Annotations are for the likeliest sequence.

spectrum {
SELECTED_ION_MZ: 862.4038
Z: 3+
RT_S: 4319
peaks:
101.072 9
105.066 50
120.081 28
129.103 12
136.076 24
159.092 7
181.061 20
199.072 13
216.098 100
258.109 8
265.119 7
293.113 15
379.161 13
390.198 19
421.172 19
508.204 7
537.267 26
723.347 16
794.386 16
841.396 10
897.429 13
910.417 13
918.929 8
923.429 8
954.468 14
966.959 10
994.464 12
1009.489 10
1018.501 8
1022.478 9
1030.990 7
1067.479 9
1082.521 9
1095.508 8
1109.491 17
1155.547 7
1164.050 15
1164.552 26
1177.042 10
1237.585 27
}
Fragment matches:
immonium Q 101.072
immonium F 120.081
y1-18 129.103
immonium Y 136.076
immonium W 159.092
b2-17 199.072
b2 216.098
EQ internal 258.109
YE-28 internal 265.119
YE internal 293.113
b3 379.161
y3 390.198
QYE internal 421.172
b4 508.204
y4 537.267
y5 723.347
y6 794.386
y15-17^2 910.417
y15^2 918.929
y7 923.429
y16-17^2 966.959
y8 994.464
y17-17^2 1030.990
y18-17^2 1095.508
y9 1109.491
y19-17^2 1177.042
y10 1237.585
Peptide matches: {"SQYEQLAEQNR(+0.98)KDAEAWFNEK": "65%", "SQYEQLAEQN(+0.98)RKDAEAWFNEK": "20%", "SQYEQLAEQ(+0.98)NRKDAEAWFNEK": "10%"}
The site of the modification is ambiguous.
From protein: Keratin, type I cytoskeletal 10 (KRT10, P13645) | Organism: Homo sapiens | Neutral mass: 2584.190 Da

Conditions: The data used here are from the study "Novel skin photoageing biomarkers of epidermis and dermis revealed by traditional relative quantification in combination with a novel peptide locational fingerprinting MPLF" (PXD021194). The sample was obtained from Homo sapiens. The sample: material: skin epidermis. The enzyme used for digestion was trypsin. Acquisition details: instrument Q Exactive, fragmentation HCD.